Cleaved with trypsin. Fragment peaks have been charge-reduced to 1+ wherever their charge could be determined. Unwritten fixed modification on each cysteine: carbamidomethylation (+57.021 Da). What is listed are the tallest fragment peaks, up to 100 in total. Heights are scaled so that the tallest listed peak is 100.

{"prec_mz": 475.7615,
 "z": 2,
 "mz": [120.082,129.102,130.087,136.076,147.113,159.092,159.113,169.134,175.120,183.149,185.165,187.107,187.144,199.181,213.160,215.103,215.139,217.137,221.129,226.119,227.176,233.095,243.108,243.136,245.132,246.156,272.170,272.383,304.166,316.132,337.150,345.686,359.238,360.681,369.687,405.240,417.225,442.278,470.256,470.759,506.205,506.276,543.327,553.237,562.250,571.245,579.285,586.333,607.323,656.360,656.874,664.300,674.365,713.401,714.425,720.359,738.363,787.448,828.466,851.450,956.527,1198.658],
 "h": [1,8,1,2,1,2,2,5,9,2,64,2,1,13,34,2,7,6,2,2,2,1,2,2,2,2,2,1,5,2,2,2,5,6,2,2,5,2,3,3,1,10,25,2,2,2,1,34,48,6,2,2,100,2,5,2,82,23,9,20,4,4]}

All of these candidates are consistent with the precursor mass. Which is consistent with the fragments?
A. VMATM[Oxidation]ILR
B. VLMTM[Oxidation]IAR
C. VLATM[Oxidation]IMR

The peptide is VLMTM[Oxidation]IAR (B).

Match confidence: confident
Peak identities: 175.12 y1 | 185.17 a2 | 213.16 b2 | 233.10 MT internal | 245.13 y4-NH3++ | 246.16 y2 | 304.17 y5++ | 359.24 y3 | 360.68 y6-H2O++ | 369.69 y6++ | 417.23 y7-H2O++ | 442.28 y4-CH4SO | 506.28 y4 | 543.33 y5-CH4SO | 607.32 y5 | 674.37 y6-CH4SO | 720.36 y6-H2O | 738.36 y6 | 787.45 y7-CH4SO | 851.45 y7